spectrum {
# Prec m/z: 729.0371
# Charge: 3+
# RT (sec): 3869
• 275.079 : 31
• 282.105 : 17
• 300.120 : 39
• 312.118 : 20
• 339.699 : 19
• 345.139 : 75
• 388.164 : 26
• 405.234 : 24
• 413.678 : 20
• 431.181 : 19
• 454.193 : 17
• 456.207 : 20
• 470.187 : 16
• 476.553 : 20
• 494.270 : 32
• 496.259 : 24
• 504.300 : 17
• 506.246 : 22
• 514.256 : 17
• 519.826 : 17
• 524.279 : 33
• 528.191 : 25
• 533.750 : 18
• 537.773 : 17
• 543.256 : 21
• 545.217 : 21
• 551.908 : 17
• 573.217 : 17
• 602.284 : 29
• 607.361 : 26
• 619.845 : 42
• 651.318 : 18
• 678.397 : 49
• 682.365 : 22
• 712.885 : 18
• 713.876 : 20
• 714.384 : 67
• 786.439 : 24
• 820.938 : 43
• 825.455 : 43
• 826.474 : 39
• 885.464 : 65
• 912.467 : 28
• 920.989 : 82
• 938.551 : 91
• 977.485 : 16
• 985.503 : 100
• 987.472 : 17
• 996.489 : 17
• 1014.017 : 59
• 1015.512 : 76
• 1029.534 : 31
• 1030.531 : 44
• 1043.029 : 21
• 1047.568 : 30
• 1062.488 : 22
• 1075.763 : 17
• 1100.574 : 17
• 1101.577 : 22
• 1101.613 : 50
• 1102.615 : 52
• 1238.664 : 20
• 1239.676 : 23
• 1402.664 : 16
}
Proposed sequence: (+57.02)-TGEAETITSHYLFALGVYR
Reliability: 80%
What each peak is: 985.503 -> y17(2+); 938.551 -> y8; 920.989 -> y16(2+); 345.139 -> b3; 885.464 -> y15(2+); 1014.017 -> y18(2+); 1102.615 -> y9 13C; 1101.613 -> y9; 678.397 -> y6; 825.455 -> y7; 820.938 -> y14(2+); 619.845 -> y10(2+); 494.270 -> y4; 912.467 -> y16-17(2+); 388.164 -> int. SHY; 607.361 -> y5; 1239.676 -> y10 13C; 545.217 -> b5; 1238.664 -> y10; 713.876 -> y12(2+); 339.699 -> y6(2+); 533.750 -> b10-18(2+)

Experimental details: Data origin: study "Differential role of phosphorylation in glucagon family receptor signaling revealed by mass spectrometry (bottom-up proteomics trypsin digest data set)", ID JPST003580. Taxonomy: Homo sapiens. Proteins were proteolysed with trypsin.